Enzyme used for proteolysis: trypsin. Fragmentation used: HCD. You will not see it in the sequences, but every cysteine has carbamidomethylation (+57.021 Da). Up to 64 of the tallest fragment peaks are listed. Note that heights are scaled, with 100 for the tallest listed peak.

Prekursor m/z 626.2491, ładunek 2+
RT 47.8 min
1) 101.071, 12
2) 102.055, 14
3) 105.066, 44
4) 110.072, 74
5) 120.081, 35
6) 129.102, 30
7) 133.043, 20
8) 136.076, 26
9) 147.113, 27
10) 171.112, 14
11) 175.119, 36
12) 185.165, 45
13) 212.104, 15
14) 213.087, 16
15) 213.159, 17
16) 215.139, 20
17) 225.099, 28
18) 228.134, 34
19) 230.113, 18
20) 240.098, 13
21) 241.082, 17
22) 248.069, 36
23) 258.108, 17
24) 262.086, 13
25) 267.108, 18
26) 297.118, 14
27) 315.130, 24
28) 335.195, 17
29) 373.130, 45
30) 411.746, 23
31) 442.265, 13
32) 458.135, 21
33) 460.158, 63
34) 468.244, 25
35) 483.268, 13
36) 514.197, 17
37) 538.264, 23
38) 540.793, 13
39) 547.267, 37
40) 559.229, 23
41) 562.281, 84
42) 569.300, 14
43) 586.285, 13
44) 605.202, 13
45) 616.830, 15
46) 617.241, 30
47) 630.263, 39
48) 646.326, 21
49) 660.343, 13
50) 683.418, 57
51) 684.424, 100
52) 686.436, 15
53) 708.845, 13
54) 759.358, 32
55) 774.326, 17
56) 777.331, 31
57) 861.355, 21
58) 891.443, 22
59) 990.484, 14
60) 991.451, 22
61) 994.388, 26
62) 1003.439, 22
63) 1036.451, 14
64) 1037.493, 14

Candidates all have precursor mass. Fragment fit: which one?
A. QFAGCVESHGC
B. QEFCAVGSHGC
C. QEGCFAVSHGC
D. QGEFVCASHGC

Choice C, QEGCFAVSHGC. For the b and y ions, the match counts are 2 for A, 4 for B, 8 for C and 3 for D.

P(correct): 0.99
Identified fragments: 101.07 a1, 102.06 imm(E), 110.07 imm(H), 120.08 imm(F), 133.04 imm(C(cam)), 230.11 a2, 240.10 b2-H2O, 241.08 b2-NH3, 258.11 b2, 297.12 b3-H2O, 315.13 b3, 373.13 y3, 458.14 b4-NH3, 460.16 y4, 559.23 y5, 605.20 b5-NH3, 617.24 precursor-H2O++, 630.26 y6, 774.33 b7-H2O, 777.33 y7, 861.36 b8-H2O, 994.39 y9